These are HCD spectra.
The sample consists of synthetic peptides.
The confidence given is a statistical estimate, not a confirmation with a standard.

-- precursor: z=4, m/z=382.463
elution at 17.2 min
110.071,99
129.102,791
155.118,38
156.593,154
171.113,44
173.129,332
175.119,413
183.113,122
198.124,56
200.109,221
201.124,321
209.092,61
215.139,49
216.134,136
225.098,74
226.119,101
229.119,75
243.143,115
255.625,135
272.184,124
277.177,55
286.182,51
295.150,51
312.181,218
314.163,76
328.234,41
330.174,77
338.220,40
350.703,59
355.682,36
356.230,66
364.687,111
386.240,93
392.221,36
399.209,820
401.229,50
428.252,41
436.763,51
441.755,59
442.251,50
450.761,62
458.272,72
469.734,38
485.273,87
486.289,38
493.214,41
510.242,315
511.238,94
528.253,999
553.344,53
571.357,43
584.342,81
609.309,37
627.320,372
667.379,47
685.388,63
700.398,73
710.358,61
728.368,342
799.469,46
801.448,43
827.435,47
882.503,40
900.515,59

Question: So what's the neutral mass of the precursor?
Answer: The value is 1525.823 Da, the product of (m/z − 1.00728) and 4.

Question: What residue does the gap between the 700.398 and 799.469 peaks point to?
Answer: For a gap of 99.071, the match is valine (V), with residue mass 99.068.

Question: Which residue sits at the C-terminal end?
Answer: Arginine, i.e. R.

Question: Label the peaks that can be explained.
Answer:
- y1 +R, 175.12
- y2 +H, 312.18
- y2(2+), 156.59
- y3 +S, 399.21
- y3(2+), 200.11
- y4 +E, 528.25
- y5 +V, 627.32
- y5(2+), 314.16
- y6 +T, 728.37
- y6(2+), 364.69
- y7 +V, 827.44
- b2 +SK, 216.13
- b3 +N, 330.17
- b4 +K, 458.27
- b5 +L, 571.36
- b5(2+), 286.18
- b6 +E, 700.40
- b6(2+), 350.70
- b7 +V, 799.47
- b8 +T, 900.52
- b8(2+), 450.76
- y2-NH3, 295.15
- y4-H2O, 510.24
- y4-H2O(2+), 255.63
- y5-H2O, 609.31
- y6-H2O, 710.36
- y6-H2O(2+), 355.68
- y8-H2O(2+), 469.73
- b2-H2O, 198.12
- b5-H2O, 553.34
- b5-H2O(2+), 277.18
- b8-H2O, 882.50
- b8-H2O(2+), 441.76
- b8-NH3(2+), 442.25
- int. VT-CO, 173.13
- int. VT-H2O, 183.11
- int. VT, 201.12
- int. SH, 225.10
- int. EV, 229.12
- int. KN, 243.14
- int. NKL, 356.23
- int. NKLE, 485.27
- H immonium, 110.07

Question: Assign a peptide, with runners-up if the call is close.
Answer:
1) SKNKLEVTVESHR (very high)

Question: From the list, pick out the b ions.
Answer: b2, b3, b4, b5, b6, b7 and b8.

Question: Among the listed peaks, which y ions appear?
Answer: y1, y2, y3, y4, y5, y6 and y7.

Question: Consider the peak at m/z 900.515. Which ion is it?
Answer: The ion at m/z 900.515 is b8, corresponding to the first 8 residues (SKNKLEVT), charge 1+.

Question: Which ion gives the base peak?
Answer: The peak at m/z 528.253 is the ion y4, which here means the last 4 residues (ESHR), charge 1+.